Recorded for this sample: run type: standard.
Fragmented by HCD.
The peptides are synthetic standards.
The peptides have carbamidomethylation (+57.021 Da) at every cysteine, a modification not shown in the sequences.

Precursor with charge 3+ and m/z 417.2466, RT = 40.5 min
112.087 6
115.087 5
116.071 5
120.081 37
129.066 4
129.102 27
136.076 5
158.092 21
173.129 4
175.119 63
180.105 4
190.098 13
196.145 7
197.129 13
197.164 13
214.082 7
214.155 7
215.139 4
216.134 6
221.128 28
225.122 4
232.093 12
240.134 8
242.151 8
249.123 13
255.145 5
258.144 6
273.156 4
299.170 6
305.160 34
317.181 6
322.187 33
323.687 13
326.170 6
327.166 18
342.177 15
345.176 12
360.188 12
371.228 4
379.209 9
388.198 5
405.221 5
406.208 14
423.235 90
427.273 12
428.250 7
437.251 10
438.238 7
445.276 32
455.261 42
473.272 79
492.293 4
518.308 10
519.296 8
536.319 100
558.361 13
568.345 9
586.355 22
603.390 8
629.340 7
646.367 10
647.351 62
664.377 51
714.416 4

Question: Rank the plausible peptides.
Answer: KSGSLLQLTFR
Conf.: confident

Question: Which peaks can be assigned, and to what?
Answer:
  175.12 y1
  322.19 y2
  423.24 y3
  536.32 y4
  664.38 y5
  216.13 b2
  273.16 b3
  360.19 b4
  473.27 b5
  586.36 b6
  714.42 b7
  158.09 y1-17
  305.16 y2-17
  405.22 y3-18
  406.21 y3-17
  518.31 y4-18
  519.30 y4-17
  646.37 y5-18
  647.35 y5-17
  323.69 y5-18^2+
  255.15 b3-18
  342.18 b4-18
  455.26 b5-18
  568.35 b6-18
  445.28 a5
  558.36 a6
  197.13 int LT-18
  214.08 int SGS-18
  214.16 int LQ-28
  215.14 int LT
  221.13 int TF-28
  232.09 int SGS
  240.13 int GSL-18
  242.15 int LQ
  249.12 int TF
  258.14 int GSL
  345.18 int SGSL
  371.23 int GSLL
  112.09 immonium R-17
  120.08 immonium F

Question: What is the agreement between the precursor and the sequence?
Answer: Compared with the calculated m/z (417.2470), the error amounts to -0.8 ppm.

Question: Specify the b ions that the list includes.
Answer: b2, b3, b4, b5, b6 and b7.